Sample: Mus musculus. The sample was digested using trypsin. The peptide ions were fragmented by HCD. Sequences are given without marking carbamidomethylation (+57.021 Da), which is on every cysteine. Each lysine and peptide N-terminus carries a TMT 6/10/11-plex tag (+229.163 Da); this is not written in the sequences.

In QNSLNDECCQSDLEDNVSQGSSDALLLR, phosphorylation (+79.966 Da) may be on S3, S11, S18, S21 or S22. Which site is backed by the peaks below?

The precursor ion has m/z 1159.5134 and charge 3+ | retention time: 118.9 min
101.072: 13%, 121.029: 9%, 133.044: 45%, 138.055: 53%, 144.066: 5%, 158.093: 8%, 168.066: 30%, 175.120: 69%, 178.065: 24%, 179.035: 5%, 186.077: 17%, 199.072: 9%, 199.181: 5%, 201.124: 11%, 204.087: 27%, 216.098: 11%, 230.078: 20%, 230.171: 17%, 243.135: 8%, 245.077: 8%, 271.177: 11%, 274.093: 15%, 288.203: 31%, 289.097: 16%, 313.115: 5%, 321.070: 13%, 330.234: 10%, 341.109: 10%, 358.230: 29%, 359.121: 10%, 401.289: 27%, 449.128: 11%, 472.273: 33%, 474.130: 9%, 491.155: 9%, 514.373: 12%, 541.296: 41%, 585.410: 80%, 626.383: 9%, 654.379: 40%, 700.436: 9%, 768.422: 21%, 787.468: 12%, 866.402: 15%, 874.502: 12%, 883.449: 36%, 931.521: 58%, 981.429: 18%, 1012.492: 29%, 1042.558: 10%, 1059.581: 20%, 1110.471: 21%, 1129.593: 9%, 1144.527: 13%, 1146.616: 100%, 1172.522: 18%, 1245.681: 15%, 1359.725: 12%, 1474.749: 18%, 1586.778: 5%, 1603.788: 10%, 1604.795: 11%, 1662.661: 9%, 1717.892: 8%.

Evidence: b5 at 866.402, b6 at 981.429 and b7 at 1110.471. Fits S3. Does not fit S11. Localization to S3 is in line with b7 at 1110.471, y11 at 1146.616 and y14 at 1474.749; localization to S18 is not. y9 at 931.521, b7 at 1110.471 and y11 at 1146.616 can be explained by S3 but not by S21. The modification lies on S3, hence QNS(ph)LNDECCQSDLEDNVSQGSSDALLLR.

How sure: secure, 99%
Peak assignments:
  175.120 y1
  288.203 y2
  401.289 y3
  514.373 y4
  585.410 y5
  700.436 y6
  787.468 y7
  874.502 y8
  931.521 y9
  1059.581 y10
  1146.616 y11
  1245.681 y12
  1359.725 y13
  1474.749 y14
  1603.788 y15
  358.230 b1
  472.273 b2
  866.402 b5
  981.429 b6
  1110.471 b7
  158.093 y1-17
  271.177 y2-17
  1042.558 y10-17
  1129.593 y11-17
  1586.778 y15-17
  541.296 b3-98
  654.379 b4-98
  768.422 b5-98
  883.449 b6-98
  1012.492 b7-98
  1172.522 b8-98
  1662.661 b12-98
  330.234 a1
  216.098 internal-QS
  230.078 internal-ND
  243.135 internal-LE
  245.077 internal-DE
  289.097 internal-CQ
  321.070 internal-CC
  341.109 internal-NDE-18
  359.121 internal-NDE
  449.128 internal-CCQ
  491.155 internal-CQSD
  101.072 immonium Q
  133.044 immonium C(cam)
  230.171 whole tag
  1604.795 y15 iso1